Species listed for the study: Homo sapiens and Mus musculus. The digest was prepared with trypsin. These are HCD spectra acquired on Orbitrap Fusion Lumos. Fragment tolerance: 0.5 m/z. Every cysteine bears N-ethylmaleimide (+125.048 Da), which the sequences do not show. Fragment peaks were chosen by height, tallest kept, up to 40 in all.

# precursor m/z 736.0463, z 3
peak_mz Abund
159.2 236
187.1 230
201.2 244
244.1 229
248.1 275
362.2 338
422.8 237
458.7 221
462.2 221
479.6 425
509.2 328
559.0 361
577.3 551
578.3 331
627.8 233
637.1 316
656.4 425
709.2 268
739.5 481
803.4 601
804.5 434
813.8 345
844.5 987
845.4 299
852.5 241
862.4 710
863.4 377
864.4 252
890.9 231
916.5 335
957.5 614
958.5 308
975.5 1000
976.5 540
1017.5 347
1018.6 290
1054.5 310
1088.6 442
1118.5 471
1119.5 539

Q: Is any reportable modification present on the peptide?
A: Yes, it is modified: cyclisation to pyroglutamate on the N-terminus and oxidation on M15.

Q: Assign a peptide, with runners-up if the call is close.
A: [-17.0265]-QLGAHSPSTLLTTLM[+15.9949]FFNTK
Probability: 0.99

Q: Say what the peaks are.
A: {"y2 +TK": 248.1, "y3 +N": 362.2, "y4 +F": 509.2, "y5 +F": 656.4, "y6 +M[+15.9949]": 803.4, "y7 +L": 916.5, "y7^2": 458.7, "y8 +T": 1017.5, "y9 +T": 1118.5, "b6": 577.3, "b9 +PST": 862.4, "b10 +L": 975.5, "b11 +L": 1088.6, "b9-H2O^2": 422.8, "a5": 462.2, "b9 13C": 863.4, "b10 13C": 976.5}

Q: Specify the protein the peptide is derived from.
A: Transcriptional regulator QRICH1 (QRICH1, Q2TAL8, Homo sapiens), residues 613 to 632; the same sequence is also encoded elsewhere (other genes: 1).

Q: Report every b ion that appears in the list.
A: b6, b9, b10 and b11.

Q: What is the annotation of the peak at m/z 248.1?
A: The peak at m/z 248.1 comes from y2, that is, the last 2 residues (TK), charge 1+.

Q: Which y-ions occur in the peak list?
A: y2, y3, y4, y5, y6, y7, y8 and y9.